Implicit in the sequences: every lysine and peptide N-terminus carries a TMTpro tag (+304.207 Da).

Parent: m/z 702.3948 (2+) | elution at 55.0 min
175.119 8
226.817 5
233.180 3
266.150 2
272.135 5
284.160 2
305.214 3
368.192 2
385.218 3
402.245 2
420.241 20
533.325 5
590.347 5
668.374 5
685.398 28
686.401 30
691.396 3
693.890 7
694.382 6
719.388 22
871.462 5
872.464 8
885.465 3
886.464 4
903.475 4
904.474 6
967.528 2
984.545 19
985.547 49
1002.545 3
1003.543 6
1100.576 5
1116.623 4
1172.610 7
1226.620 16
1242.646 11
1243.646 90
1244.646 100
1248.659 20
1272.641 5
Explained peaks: y1 (175.119); y3 (402.245); y6 (685.398); y8 (871.462); y9 (984.545); b1 (420.241); b2 (533.325); b3 (590.347); b4 (719.388); b6 (903.475); b7 (1002.545); y2-NH3 (272.135); y3-NH3 (385.218); y6-NH3 (668.374); y9-NH3 (967.528); b6-H2O (885.465); a4 (691.396); PSV-H2O internal (266.150); PSV internal (284.160); whole tag (305.214)
Suggested sequence: DIGEPSVLNR [high]
Modified residues: only the fixed ones
Calculated monoisotopic mass: 1402.7741 Da
Mass error: +0.7 ppm
Matched intensity: 28%
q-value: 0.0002
Stretches of unproven order: P5-S6, L8-N9

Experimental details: Peptides were produced with trypsin as the protease. The measurements were made on Orbitrap Fusion Lumos.